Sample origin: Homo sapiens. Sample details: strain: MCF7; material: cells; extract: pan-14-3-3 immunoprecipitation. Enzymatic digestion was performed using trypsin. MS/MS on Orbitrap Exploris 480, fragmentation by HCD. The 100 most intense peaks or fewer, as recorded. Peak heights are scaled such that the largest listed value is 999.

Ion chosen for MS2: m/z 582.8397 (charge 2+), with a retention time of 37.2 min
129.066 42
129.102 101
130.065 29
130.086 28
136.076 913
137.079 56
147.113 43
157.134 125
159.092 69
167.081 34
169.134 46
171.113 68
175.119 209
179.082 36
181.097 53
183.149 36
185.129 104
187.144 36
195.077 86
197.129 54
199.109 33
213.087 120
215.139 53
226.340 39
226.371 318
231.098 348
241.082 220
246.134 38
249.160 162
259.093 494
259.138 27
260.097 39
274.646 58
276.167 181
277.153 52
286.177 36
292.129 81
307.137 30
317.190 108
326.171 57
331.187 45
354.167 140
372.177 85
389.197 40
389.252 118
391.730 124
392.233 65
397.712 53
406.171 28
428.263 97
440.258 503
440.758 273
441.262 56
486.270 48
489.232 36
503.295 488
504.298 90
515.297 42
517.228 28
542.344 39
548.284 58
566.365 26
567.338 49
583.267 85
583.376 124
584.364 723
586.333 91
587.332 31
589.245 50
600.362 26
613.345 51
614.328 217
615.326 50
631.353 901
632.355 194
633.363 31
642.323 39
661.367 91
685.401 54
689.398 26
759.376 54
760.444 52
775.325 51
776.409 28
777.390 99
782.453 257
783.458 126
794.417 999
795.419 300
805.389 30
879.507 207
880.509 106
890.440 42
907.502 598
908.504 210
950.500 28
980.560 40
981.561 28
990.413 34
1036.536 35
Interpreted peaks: 157.134: a2; 175.119: y1; 185.129: b2; 286.177: b3; 391.730: y8++; 392.233: y8++ 13C; 428.263: y4; 440.258: y9++; 440.758: y9++ 13C; 441.262: y9++ 13C2; 515.297: y5; 586.333: y6; 587.332: y6 13C; 685.401: y7; 782.453: y8; 783.458: y8 13C; 879.507: y9; 880.509: y9 13C; 980.560: y10; 981.561: y10 13C
Peptide matches:
1. AITPPVASPVGR	very high, 99%
Molecular formula: C52H89N15O15 | Bonds covered: 8 of 11 | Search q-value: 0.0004 | Species: Homo sapiens | Observed mass: 1163.665 Da | Order taken from the database: A1-I2, P9-G11